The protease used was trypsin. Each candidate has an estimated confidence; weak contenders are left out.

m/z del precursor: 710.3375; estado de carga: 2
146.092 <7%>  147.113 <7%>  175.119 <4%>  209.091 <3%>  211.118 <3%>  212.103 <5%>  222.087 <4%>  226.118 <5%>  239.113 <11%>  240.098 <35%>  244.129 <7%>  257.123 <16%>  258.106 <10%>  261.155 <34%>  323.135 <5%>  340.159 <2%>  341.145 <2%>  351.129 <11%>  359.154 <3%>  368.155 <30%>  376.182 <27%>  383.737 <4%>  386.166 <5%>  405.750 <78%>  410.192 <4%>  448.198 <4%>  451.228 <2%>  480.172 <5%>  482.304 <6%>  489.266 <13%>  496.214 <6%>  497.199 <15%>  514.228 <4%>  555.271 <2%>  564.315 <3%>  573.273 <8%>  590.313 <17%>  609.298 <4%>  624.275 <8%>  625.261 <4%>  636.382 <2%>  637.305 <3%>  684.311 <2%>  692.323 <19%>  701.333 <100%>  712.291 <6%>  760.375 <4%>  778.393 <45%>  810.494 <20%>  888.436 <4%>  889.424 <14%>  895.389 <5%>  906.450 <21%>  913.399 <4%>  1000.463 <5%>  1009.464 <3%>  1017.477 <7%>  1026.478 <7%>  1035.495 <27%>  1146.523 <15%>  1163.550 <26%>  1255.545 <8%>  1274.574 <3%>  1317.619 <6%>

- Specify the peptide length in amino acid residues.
  It contains 12 residues.

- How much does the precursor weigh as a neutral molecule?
  1418.660 Da, i.e. (m/z − 1.00728) × 2.

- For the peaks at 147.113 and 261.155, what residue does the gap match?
  Delta = 114.042; match: asparagine (N) (residue mass 114.043).

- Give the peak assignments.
  y1 +K 147.113 | y2 +N 261.155 | y3 +D 376.182 | y4 +L 489.266 | y5 +T 590.313 | y7 +ST 778.393 | y8 +Q 906.450 | y9 +E 1035.495 | y10 +Q 1163.550 | b2 +QQ 257.123 | b4 +QE 514.228 | y2-NH3 244.129 | y3-NH3 359.154 | y7-H2O 760.375 | y8-H2O 888.436 | y8-NH3 889.424 | y9-H2O 1017.477 | y10-NH3 1146.523 | y10-H2O++ 573.273 | y11-NH3 1274.574 | y11-H2O++ 637.305 | b2-H2O 239.113 | b2-NH3 240.098 | b3-NH3 368.155 | b4-H2O 496.214 | b4-NH3 497.199 | b5-H2O 624.275 | b5-NH3 625.261 | b6-NH3 712.291 | b8-H2O 913.399 | b9-H2O 1026.478 | b11-H2O 1255.545 | p-H2O++ 701.333 | QE internal 258.106 | QQE internal 386.166

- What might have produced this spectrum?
  * QQQEQSTTLDNK - 99%

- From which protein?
  U1-type domain-containing protein (Q8LFS1), residues 130 to 141 (shared; other genes: 2).

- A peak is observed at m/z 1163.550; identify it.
  It is y10 at m/z 1163.550: the last 10 residues (QEQSTTLDNK), charge 1+.

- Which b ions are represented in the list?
  b2 and b4.

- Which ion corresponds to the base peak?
  m/z 701.333 is p-H2O++: the whole peptide after loss of water.